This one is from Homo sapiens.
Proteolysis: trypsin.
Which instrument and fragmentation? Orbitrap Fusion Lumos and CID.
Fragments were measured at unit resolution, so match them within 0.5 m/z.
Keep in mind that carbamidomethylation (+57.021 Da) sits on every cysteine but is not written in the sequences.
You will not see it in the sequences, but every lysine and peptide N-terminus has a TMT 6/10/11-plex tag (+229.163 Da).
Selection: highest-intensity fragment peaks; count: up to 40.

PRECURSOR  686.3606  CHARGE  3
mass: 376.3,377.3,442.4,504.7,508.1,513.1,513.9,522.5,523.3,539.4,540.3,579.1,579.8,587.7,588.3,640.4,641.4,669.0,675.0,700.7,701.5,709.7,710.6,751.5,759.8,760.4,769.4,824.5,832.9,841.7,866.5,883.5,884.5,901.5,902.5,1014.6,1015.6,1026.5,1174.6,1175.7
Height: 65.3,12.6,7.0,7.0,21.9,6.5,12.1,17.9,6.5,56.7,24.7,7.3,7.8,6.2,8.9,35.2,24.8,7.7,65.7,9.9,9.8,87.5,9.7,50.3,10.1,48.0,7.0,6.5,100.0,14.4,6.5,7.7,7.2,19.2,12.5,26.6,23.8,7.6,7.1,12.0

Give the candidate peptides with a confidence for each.
LLEDSNICNETYK
Conf.: 99%

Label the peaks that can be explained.
709.7 b10^2, 376.3 y1, 539.4 y2, 640.4 y3, 1014.6 b7, 540.3 y2 iso1, 508.1 b7^2, 901.5 b6, 522.5 y6^2, 841.7 b12^2, 377.3 y1 iso1, 902.5 b6 iso1, 759.8 b11^2, 1026.5 y6-NH3, 1174.6 b8, 866.5 y5-NH3, 587.7 b8^2

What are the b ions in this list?
b6, b7, b8, b10, b11 and b12.

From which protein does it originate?
cAMP-regulated phosphoprotein 21 (ARPP21, Q9UBL0), residues 314 to 326.

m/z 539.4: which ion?
Assignment for m/z 539.4: y2, i.e. the last 2 residues (YK), charge 1+.